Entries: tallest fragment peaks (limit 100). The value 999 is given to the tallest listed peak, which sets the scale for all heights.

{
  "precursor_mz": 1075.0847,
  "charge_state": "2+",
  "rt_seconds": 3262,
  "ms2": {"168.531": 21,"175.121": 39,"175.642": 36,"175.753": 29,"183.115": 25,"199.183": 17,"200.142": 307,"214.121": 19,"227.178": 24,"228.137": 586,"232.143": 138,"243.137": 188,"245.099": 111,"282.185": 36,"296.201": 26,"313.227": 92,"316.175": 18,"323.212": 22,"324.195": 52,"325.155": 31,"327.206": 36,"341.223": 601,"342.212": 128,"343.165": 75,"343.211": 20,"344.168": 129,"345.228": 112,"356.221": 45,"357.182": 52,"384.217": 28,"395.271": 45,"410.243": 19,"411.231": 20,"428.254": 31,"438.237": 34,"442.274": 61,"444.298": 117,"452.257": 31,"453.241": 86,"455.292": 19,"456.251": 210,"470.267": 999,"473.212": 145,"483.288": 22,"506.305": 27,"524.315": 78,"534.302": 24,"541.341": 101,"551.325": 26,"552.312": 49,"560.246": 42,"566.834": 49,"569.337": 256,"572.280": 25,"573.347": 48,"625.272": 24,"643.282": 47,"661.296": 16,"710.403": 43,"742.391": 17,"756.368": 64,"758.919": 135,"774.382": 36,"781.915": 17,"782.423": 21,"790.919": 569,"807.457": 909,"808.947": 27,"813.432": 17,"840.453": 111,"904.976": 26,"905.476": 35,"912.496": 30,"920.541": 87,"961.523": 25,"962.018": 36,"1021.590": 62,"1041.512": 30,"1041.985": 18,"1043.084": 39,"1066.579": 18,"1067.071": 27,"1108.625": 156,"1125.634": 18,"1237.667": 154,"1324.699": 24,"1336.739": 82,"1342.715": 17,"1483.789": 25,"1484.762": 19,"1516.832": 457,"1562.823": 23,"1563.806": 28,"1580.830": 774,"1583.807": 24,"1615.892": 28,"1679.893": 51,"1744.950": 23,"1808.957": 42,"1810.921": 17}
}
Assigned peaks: 175.121 -> y1 +R, 232.143 -> y2 +G, 345.228 -> y3 +I, 444.298 -> y4 +V, 573.347 -> y5 +E, 710.403 -> y6 +H, 807.457 -> y7 +P, 920.541 -> y8 +I, 1021.590 -> y9 +T, 1108.625 -> y10 +S, 1237.667 -> y11 +E, 1336.739 -> y12 +V, 1483.789 -> y13 +M[+15.9949], 742.391 -> y13²⁺, 1580.830 -> y14 +P, 790.919 -> y14²⁺, 1679.893 -> y15 +V, 840.453 -> y15²⁺, 1808.957 -> y16 +E, 904.976 -> y16²⁺, 961.523 -> y17²⁺ +I, 228.137 -> b2 +NL, 341.223 -> b3 +I, 470.267 -> b4 +E, 569.337 -> b5 +V, 813.432 -> b7 +PM[+15.9949], 912.496 -> b8 +V, 1342.715 -> b12, 1516.832 -> y14-CH4SO, 1562.823 -> y14-H2O, 1563.806 -> y14-NH3, 758.919 -> y14-CH4SO²⁺, 781.915 -> y14-H2O²⁺, 1615.892 -> y15-CH4SO, 1744.950 -> y16-CH4SO, 323.212 -> b3-H2O, 324.195 -> b3-NH3, 452.257 -> b4-H2O, 453.241 -> b4-NH3, 551.325 -> b5-H2O, 552.312 -> b5-NH3, 1324.699 -> b12-H2O, 200.142 -> a2, 313.227 -> a3, 442.274 -> a4, 541.341 -> a5, 1043.084 -> prec-CH4SO²⁺, 1066.579 -> prec-NH3²⁺, 199.183 -> internal LI-CO, 227.178 -> internal LI, 243.137 -> internal IE, 245.099 -> internal PM[+15.9949], 344.168 -> internal VPM[+15.9949], 356.221 -> internal LIE, 455.292 -> internal LIEV, 473.212 -> internal EVPM[+15.9949], 560.246 -> internal PM[+15.9949]VES, 661.296 -> internal PM[+15.9949]VEST, 782.423 -> y14-H2O²⁺ iso1, 905.476 -> y16²⁺ iso1, 962.018 -> y17²⁺ iso1
Proposed peptides:
* NLIEVPM[+15.9949]VESTIPHEVIGR (confidence 99%)
Calculated monoisotopic mass: 2148.1249 Da | Bonds covered: 17 of 18 | From protein: Small ribosomal subunit protein uS5 (rpsE, A0AAW9JV27) | Position in protein: 70-88 | Residues the ladder does not order: N1-L2

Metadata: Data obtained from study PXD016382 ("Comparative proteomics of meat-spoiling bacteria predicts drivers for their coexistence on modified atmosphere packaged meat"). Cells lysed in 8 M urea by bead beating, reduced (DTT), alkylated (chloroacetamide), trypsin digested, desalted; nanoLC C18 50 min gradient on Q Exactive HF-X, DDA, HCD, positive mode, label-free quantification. Experimental condition: material: bacterial cells; medium: meat simulation medium; time: exponential growth phase. Digestion enzyme: trypsin. The peptide ions were fragmented by HCD; the mass spectrometer was Q Exactive HF-X.